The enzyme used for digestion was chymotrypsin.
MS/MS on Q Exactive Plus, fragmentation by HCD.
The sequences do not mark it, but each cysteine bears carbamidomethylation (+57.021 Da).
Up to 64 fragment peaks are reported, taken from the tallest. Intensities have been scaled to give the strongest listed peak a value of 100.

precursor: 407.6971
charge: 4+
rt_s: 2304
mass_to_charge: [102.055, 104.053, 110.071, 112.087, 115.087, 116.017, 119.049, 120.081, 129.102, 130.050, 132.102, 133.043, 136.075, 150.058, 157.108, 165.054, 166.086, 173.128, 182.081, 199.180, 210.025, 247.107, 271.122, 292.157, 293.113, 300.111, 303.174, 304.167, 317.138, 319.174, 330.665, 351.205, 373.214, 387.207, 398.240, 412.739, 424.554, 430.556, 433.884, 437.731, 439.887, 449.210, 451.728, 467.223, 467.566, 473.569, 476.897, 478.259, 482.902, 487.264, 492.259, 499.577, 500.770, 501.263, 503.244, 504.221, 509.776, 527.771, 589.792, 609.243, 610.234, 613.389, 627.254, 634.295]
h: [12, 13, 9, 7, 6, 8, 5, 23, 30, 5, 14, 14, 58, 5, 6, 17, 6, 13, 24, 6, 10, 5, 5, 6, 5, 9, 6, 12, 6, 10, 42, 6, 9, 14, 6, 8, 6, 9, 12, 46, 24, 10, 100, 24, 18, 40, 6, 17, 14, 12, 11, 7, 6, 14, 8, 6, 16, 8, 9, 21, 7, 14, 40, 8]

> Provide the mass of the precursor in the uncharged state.
Neutral mass = 4 × (m/z − 1.00728) = 1626.759 Da.

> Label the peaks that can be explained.
182.081 (y1 +Y); 467.223 (y3 +RE); 627.254 (y4 +C); 499.577 (y11+++); 504.221 (b4); 330.665 (b5++ +R); 387.207 (b6++ +L); 451.728 (b7++ +E); 501.263 (b8++ +V); 439.887 (b10+++ +CR); 482.902 (b11+++ +E); 293.113 (y2-H2O); 449.210 (y3-H2O); 609.243 (y4-H2O); 271.122 (b2-NH3); 492.259 (b8-H2O++); 317.138 (internal-CR); 102.055 (Imm-E); 104.053 (Imm-M); 112.087 (Imm-R-NH3); 133.043 (Imm-C(cam)); 136.075 (Imm-Y)

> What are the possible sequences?
* MRTDRLEVCREY [0.99]

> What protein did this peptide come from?
Muscleblind-like protein 1 (MBNL1, Q9NR56), residues 177 to 188.

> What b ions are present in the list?
b4, b5, b6, b7, b8, b10 and b11.

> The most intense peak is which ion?
m/z 451.728 represents b7++, namely the first 7 residues (MRTDRLE), charge 2+.